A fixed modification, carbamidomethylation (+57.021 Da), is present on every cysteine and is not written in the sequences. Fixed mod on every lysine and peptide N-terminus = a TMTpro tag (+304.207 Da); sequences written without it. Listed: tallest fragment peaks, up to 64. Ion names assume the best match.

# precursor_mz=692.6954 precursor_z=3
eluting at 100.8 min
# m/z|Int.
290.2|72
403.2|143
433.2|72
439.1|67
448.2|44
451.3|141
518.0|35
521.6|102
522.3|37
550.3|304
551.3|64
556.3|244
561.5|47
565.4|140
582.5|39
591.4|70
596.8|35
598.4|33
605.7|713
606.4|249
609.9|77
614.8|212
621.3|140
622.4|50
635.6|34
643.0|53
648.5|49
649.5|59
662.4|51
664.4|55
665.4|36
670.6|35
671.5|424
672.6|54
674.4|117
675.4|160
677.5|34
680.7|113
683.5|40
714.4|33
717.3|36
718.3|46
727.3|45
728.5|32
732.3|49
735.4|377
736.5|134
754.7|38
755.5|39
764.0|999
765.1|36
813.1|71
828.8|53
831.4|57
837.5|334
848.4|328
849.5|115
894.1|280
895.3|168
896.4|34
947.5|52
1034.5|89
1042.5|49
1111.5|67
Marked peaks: 290.2: y_2 +DR | 403.2: y_3 +I | 550.3: y_4 +F | 621.3: y_5 +A | 735.4: y_6 +N | 848.4: y_7 +L | 947.5: y_8 +V | 1034.5: y_9 +S | 518.0: y_9++ | 591.4: y_10++ +F | 433.2: b_1 +Q | 732.3: b_4 +PDS | 1042.5: b_6 +YF | 565.4: b_7++ +S | 614.8: b_8++ +V | 671.5: b_9++ +L | 764.0: b_11++ +NA | 837.5: b_12++ +F | 894.1: b_13++ +I | 717.3: y_6-H2O | 718.3: y_6-NH3 | 831.4: y_7-NH3 | 714.4: b_4-H2O | 1111.5: b_7-H2O | 556.3: b_7-H2O++ | 605.7: b_8-H2O++ | 551.3: y_4 iso1 | 622.4: y_5 iso1 | 736.5: y_6 iso1 | 849.5: y_7 iso1
Suggested sequence: QPDSYFSVLNAFIDR - confident, 99%
PTMs: only the fixed ones
Elemental formula: C89[13C]7H143N21[15N]2O28
Calculated monoisotopic mass: 2075.0648 Da
Precursor mass error: -0.2 ppm
Share of listed intensity explained: 72%
Bond coverage: 11 of 14
Protein's organism: Homo sapiens

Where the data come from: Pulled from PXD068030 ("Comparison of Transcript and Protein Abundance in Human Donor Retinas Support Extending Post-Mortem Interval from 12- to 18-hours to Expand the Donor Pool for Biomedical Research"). The sample analysed here came from Homo sapiens. The sample: material: retina (macular punch inferior to fovea); mixed in multiplex: post-mortem interval 12 h and 18 h, 7 donors; fraction: high pH fraction 31% acetonitrile. Proteolytic enzyme: trypsin. The spectra come from Orbitrap Eclipse, and fragmentation was by CID. Fragments were measured at unit resolution, so match them within 0.5 m/z.